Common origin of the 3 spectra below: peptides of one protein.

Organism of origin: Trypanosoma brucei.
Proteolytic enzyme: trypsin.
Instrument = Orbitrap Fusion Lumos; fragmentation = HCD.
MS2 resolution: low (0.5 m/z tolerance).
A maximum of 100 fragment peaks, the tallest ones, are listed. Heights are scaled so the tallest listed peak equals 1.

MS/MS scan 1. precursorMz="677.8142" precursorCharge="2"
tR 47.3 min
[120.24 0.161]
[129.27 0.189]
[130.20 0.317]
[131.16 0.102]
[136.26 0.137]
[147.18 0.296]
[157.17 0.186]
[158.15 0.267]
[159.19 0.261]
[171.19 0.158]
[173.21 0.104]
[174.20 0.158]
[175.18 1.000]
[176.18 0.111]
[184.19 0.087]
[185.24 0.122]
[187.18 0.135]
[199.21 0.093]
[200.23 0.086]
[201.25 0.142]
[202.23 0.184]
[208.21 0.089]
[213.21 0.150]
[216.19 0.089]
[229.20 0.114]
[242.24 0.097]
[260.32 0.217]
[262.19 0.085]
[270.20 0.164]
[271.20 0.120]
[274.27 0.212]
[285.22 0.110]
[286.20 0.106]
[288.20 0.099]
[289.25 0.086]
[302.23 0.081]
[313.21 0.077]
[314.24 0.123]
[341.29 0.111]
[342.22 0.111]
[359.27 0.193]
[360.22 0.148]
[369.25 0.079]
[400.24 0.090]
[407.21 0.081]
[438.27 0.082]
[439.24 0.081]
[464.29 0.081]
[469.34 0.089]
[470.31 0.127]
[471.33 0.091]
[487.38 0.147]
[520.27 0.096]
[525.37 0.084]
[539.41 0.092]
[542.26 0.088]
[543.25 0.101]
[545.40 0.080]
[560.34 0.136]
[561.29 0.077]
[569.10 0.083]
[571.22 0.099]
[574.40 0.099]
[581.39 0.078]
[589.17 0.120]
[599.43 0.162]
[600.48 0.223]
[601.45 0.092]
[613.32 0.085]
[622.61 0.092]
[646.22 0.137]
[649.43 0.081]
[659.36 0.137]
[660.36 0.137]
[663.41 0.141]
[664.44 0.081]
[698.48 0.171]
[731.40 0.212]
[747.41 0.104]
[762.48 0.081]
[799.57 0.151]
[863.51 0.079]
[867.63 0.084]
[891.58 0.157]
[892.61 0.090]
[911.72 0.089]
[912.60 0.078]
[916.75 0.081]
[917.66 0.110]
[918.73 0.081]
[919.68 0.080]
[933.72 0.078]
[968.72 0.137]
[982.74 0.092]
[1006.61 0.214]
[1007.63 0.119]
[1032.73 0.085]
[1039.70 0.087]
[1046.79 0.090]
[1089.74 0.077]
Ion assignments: y1-NH3 (130.20); y1 (147.18); a2 (174.20); b2-H2O (184.19); b2 (202.23); y2-H2O (242.24); y2 (260.32); y3-H2O (341.29); y3 (359.27); b4 (464.29); y4-H2O (469.34); y4-NH3 (470.31); y4 (487.38); y5 (600.48); y5 13C (601.45); y7 (891.58); y7 13C (892.61); y8 (1006.61); y8 13C (1007.63)
Possible identities:
* NSM[+15.9949]DC[+57.0215]MLQVIK 0.99

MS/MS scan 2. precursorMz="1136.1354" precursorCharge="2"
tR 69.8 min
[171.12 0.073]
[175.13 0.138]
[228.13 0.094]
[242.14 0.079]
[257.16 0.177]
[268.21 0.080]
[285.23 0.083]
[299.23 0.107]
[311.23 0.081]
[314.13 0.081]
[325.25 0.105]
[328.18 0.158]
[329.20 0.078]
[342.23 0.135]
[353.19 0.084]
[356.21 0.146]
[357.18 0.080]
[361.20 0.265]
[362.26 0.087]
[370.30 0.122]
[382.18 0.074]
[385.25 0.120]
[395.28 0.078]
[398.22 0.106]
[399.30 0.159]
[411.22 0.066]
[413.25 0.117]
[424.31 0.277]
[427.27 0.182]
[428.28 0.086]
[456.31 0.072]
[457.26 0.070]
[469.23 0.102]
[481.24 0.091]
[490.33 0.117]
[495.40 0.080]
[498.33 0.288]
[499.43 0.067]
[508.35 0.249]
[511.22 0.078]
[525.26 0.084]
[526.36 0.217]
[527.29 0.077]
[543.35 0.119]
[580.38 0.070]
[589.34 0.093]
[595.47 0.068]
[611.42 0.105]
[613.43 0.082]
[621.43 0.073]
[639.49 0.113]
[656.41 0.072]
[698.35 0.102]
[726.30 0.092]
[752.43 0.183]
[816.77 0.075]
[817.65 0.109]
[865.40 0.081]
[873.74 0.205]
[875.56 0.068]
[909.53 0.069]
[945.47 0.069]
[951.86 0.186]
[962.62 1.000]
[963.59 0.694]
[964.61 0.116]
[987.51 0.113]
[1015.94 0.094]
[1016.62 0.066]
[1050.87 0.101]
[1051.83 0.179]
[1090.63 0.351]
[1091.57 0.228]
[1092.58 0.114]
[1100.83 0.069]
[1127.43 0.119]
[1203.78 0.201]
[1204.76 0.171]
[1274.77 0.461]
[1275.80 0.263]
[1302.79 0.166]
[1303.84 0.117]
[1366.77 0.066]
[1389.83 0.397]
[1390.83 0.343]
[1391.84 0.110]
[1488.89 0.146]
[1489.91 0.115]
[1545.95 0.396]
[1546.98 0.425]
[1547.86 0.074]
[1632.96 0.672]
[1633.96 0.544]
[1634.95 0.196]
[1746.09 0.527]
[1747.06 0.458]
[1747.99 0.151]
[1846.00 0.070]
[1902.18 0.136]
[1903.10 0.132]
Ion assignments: b2 (171.12); y1 (175.13); b3 (242.14); b4 (299.23); a5 (342.23); y2 (361.20); y2 13C (362.26); b5 (370.30); a6 (399.30); b6 (427.27); y3 (490.33); a7 (498.33); b7-H2O (508.35); b7 (526.36); b7 13C (527.29); y4 (589.34); a8 (611.42); b8-H2O (621.43); b8 (639.49); y5 (752.43); y6 (865.40); y15++ (873.74); y7-NH3 (945.47); y17++ (951.86); y7 (962.62); y7 13C (963.59); y8 (1090.63); y8 13C (1091.57); p-H2O++ (1127.43); y9 (1203.78); y9 13C (1204.76); y10 (1274.77); y10 13C (1275.80); y11 (1389.83); y11 13C (1390.83); y12 (1488.89); y12 13C (1489.91); y13 (1545.95); y13 13C (1546.98); y14 (1632.96); y14 13C (1633.96); y15 (1746.09); y15 13C (1747.06); y17 (1902.18); y17 13C (1903.10)
Possible identities:
* GIAGAGVLSGVDALKPIYVEWR 0.99

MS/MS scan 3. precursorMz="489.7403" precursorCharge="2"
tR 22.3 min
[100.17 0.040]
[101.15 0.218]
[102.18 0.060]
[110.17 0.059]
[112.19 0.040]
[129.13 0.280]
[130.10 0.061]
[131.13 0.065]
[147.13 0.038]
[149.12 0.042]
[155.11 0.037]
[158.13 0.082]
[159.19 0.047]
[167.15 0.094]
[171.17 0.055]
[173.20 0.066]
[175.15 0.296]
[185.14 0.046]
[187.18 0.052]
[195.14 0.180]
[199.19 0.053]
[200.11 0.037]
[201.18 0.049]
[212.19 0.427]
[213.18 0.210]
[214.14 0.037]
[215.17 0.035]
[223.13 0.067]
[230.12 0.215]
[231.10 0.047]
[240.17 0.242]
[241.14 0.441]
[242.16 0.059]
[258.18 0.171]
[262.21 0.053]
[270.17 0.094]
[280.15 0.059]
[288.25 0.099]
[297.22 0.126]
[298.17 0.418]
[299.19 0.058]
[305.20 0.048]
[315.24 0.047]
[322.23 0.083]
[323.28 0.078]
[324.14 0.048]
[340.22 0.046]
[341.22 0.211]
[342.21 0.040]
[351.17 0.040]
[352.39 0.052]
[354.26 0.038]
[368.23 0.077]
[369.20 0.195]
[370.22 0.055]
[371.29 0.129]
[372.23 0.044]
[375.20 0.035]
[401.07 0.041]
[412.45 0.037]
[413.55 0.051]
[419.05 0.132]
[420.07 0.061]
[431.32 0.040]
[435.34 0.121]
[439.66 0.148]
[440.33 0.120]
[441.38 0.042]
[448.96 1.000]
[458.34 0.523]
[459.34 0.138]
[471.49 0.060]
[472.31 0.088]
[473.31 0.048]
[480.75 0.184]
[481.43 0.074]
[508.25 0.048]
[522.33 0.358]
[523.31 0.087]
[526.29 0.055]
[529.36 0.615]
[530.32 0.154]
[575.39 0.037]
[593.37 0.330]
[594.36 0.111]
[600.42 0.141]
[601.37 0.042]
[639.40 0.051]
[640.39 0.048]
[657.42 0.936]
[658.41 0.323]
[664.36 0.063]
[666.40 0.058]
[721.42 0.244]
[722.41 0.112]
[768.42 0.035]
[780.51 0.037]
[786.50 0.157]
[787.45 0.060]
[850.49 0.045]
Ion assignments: a1 (101.15); y1-NH3 (158.13); y1 (175.15); a2 (230.12); b2-H2O (240.17); b2-NH3 (241.14); b2 (258.18); b3-H2O (297.22); b3-NH3 (298.17); y2-NH3 (305.20); b3 (315.24); y2 (322.23); b4-H2O (368.23); b4-NH3 (369.20); b4-NH3 13C (370.22); y3 (435.34); p-H2O++ (480.75); y4 (522.33); y4 13C (523.31); b6-H2O (526.29); y5-H2O (575.39); y5 (593.37); y5 13C (594.36); b7-H2O (639.40); b7 (657.42); b7 13C (658.41); y6 (664.36); y7 (721.42); y7 13C (722.41); y8 (850.49)
Possible identities:
* QEGAASLM[+15.9949]R 0.99

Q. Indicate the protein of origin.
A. ADP/ATP translocase (Tb10.61.1810, Q388C4).

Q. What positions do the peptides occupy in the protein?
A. NSMDCMLQVIK (255-265), QEGAASLMR (266-274), GIAGAGVLSGVDALKPIYVEWR (283-304).

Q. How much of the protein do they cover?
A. 42 of 307 residues; coverage 14%.